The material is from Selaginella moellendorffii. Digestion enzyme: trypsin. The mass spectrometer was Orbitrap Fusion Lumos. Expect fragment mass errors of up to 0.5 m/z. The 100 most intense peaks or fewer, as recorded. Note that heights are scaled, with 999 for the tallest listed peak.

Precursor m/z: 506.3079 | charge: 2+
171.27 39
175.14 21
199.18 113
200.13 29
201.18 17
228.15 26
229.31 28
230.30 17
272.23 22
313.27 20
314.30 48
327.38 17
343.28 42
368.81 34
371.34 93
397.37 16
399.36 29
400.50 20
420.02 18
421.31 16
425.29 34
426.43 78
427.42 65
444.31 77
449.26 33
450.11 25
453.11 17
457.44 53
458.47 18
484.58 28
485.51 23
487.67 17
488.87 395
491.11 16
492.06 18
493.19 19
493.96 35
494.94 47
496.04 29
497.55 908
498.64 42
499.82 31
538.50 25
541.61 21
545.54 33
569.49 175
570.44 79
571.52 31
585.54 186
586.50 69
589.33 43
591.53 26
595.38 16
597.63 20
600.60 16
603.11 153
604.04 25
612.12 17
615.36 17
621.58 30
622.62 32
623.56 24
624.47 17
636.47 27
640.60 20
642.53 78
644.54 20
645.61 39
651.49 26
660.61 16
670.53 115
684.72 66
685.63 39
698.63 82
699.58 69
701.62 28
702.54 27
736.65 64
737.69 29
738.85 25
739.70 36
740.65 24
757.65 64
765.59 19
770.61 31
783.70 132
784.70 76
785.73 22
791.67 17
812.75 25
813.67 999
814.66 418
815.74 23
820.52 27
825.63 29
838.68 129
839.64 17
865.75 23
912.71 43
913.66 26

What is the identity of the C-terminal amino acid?
Lysine, symbol K.

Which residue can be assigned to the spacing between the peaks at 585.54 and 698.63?
Difference 113.09, in line with leucine or isoleucine (L/I) (residue mass 113.08).

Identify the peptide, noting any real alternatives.
VVDLPVLEK
Confidence: 98%

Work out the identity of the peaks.
a2 (171.27), b2 (199.18), b3 (314.30), y3-18 (371.34), b4 (427.42), prec-18^2+ (497.55), y5 (585.54), y5 isotope (586.50), b6 (623.56), y6 (698.63), b7 (736.65), b7 isotope (737.69), y7 (813.67), y7 isotope (814.66), b8 (865.75), y8 (912.71), y8 isotope (913.66)

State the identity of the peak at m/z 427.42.
Assignment for m/z 427.42: b4, i.e. the first 4 residues (VVDL), charge 1+.

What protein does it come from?
FAD-binding domain-containing protein (SELMODRAFT_447003, D8SVZ3), residues 309 to 317; it is shared, with other genes numbering 1.

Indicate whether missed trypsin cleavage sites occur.
None present.

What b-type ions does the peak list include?
b2, b3, b4, b6, b7 and b8.